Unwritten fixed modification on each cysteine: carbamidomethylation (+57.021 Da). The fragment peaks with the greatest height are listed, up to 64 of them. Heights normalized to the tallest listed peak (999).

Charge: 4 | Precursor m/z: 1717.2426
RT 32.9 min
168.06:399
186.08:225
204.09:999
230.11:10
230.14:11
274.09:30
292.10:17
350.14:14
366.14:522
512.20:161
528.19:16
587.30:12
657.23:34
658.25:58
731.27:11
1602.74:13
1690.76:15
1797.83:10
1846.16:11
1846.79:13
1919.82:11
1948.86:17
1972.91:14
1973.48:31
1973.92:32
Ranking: unknown

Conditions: Peptides were generated by digestion with trypsin. The spectra were recorded with HCD fragmentation.